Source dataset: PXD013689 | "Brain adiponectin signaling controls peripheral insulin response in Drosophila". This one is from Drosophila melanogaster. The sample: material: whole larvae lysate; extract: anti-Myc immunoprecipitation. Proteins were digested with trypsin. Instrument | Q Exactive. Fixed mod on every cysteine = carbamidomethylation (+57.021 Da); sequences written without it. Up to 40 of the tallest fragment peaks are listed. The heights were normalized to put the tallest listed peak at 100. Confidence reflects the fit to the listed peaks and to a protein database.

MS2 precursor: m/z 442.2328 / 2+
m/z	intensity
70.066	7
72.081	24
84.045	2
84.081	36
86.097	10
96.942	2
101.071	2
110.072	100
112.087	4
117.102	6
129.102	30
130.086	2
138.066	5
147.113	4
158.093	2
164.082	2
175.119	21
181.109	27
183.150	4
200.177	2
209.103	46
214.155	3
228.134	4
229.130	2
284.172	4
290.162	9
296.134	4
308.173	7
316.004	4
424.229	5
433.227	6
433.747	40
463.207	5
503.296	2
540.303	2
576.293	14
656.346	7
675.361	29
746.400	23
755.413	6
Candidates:
  HAVICQR	99%
Chemical formula: C36H62N14O10S
Precursor error: +1.9 ppm
Bonds covered: 5 of 6
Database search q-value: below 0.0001
Observed mass: 882.451 Da
Order not fixed by the main ion series: C5-Q6
Annotation:
| m/z | ion |
|---|---|
| 175.119 | y1 |
| 463.207 | y3 |
| 576.293 | y4 |
| 675.361 | y5 |
| 746.400 | y6 |
| 209.103 | b2 |
| 308.173 | b3 |
| 158.093 | y1-NH3 |
| 290.162 | b3-H2O |
| 181.109 | a2 |
| 433.227 | parent-H2O^2+ |
| 72.081 | imm(V) |
| 84.045 | imm(Q-NH3) |
| 86.097 | imm(L/I) |
| 101.071 | imm(Q) |
| 110.072 | imm(H) |
| 112.087 | imm(R-NH3) |